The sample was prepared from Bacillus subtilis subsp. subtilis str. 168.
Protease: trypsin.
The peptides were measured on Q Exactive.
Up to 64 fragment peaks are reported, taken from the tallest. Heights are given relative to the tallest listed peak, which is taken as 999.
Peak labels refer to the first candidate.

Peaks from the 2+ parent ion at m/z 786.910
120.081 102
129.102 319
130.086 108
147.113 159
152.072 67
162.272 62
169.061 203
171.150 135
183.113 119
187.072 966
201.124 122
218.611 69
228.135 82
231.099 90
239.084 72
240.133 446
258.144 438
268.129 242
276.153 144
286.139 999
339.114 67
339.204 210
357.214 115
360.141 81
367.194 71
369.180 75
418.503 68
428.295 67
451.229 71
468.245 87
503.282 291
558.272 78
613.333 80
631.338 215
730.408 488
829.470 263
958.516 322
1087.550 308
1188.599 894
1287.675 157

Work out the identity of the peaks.
129.102 = y1-H2O | 130.086 = y1-NH3 | 147.113 = y1 | 169.061 = b2-H2O | 183.113 = internal VT-H2O | 187.072 = b2 | 201.124 = internal VT | 228.135 = internal VQ | 231.099 = internal TE | 258.144 = a3 | 268.129 = b3-H2O | 276.153 = y2 | 286.139 = b3 | 357.214 = internal GVVT | 360.141 = internal TEE | 367.194 = b4-H2O | 468.245 = b5-H2O | 503.282 = y4 | 613.333 = y5-H2O | 631.338 = y5 | 730.408 = y6 | 829.470 = y7 | 958.516 = y8 | 1087.550 = y9 | 1188.599 = y10 | 1287.675 = y11

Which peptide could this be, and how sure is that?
{"EGVVTEEVVQNIEK": 0.99}

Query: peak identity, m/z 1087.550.
The identity of the m/z 1087.550 peak is y9: the last 9 residues (EEVVQNIEK), charge 1+.

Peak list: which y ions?
y1, y2, y4, y5, y6, y7, y8, y9, y10 and y11.

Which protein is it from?
2-oxoglutarate dehydrogenase E1 component (odhA, P23129), residues 499 to 512.

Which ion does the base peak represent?
What appears at m/z 286.139 is b3, namely the first 3 residues (EGV), charge 1+.